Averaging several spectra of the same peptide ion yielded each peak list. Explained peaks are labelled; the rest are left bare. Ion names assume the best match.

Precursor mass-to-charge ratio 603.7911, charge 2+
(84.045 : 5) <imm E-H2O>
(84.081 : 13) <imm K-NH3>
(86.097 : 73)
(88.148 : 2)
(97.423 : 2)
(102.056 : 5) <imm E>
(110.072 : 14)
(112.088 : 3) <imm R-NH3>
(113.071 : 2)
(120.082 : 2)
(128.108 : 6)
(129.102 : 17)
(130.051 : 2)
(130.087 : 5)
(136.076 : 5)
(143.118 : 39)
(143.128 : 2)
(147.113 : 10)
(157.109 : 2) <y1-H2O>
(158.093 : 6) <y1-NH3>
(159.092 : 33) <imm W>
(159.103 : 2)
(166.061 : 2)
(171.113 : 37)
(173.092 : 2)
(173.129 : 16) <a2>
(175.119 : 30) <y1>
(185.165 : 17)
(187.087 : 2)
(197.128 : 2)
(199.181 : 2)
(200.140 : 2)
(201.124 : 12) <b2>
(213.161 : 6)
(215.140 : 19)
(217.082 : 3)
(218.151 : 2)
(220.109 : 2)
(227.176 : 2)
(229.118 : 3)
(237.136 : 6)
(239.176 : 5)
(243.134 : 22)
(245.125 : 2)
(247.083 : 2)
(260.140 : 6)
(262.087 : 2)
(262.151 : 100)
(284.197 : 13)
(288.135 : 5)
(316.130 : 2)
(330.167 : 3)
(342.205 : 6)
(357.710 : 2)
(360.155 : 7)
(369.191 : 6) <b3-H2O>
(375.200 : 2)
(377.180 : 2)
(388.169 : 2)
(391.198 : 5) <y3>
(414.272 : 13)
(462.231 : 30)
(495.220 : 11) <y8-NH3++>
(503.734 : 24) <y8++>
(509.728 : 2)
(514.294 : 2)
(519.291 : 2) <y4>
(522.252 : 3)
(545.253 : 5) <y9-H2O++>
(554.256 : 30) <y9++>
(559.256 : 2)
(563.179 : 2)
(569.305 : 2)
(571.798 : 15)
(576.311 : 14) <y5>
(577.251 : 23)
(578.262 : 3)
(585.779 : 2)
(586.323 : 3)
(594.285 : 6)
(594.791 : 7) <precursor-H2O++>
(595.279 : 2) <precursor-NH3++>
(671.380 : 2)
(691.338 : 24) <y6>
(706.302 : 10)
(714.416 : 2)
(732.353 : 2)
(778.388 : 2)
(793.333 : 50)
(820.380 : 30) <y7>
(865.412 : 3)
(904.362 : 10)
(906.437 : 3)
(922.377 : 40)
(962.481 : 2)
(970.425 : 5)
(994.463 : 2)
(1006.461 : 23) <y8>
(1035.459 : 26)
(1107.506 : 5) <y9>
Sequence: VTWEDGKSER
How sure: 98%
Mods: none | Chemical formula: C51H79N15O19 | Share of listed intensity explained: 30% | Cleavages seen: 8 of 9

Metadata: Sample: Escherichia coli. Fragment ions were generated by HCD.